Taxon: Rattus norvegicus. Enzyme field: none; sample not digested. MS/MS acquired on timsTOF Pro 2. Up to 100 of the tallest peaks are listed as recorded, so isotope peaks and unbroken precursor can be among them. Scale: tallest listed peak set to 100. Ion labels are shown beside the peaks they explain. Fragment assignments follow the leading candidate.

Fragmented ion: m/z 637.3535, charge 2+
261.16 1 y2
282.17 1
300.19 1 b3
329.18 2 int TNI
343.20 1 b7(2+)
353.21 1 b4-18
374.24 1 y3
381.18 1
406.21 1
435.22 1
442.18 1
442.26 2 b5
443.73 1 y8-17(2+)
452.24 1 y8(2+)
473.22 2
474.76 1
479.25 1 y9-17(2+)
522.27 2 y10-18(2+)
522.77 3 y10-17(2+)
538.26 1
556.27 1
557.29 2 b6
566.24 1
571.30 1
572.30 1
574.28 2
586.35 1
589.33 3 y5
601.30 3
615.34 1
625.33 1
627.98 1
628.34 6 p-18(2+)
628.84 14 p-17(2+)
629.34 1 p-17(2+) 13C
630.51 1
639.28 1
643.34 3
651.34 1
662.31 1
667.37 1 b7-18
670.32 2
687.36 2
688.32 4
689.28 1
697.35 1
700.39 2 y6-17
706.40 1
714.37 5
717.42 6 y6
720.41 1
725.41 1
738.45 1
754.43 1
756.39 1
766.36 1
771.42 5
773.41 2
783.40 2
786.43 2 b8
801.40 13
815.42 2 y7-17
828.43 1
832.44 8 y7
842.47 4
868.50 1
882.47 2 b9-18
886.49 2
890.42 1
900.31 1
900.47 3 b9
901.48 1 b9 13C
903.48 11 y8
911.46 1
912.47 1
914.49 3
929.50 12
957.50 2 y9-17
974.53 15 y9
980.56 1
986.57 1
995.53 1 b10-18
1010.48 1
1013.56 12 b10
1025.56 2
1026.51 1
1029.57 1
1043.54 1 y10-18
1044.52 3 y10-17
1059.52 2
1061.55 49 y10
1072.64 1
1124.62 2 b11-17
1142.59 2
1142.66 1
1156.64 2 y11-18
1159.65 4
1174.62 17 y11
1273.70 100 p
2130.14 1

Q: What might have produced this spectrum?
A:
* VLSAADKTNIKN (confident)

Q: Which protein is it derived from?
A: Hemoglobin alpha, adult chain 3 (Hba-a3, Q63910), residues 2 to 13 (not unique: other genes encoding it, 2).

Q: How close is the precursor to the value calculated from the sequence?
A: With a calculated m/z of 637.3592, the error comes to -8.9 ppm.